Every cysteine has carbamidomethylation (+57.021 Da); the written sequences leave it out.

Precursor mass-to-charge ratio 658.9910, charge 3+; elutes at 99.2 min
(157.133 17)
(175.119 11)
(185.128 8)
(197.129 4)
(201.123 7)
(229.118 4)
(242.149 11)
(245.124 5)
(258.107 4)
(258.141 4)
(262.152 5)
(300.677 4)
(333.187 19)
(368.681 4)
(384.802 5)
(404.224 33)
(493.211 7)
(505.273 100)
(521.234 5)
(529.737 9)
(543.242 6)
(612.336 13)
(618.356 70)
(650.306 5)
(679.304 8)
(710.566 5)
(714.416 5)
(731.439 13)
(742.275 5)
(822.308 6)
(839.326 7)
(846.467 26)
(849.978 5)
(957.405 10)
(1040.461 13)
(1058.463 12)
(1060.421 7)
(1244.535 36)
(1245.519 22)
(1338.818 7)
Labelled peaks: 175.119 y1, 262.152 y2, 333.187 y3, 404.224 y4, 505.273 y5, 618.356 y6, 731.439 y7, 846.467 y8, 185.128 b2, 242.149 b3, 957.405 b9, 1058.463 b10, 529.737 b10^2, 1244.535 b12, 679.304 b13^2, 245.124 y2-NH3, 300.677 y6-H2O^2, 714.416 y7-NH3, 157.133 a2, 201.123 internal-DI-CO, 229.118 internal-DI, 258.107 internal-GEA
Candidate: AIGEAK(+27.99)DEDTADILTAASR (prob. 0.40) or AIGEAKDEDT(+27.99)ADILTAASR (prob. 0.25) or (+27.99)-AIGEAKDEDTADILTAASR (prob. 0.20)
Too few site-determining ions to place the modification firmly.
Measured neutral mass: 1973.951 Da

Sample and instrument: Peptides were produced with trypsin as the protease. Fragment spectra were generated by HCD and measured on Q Exactive.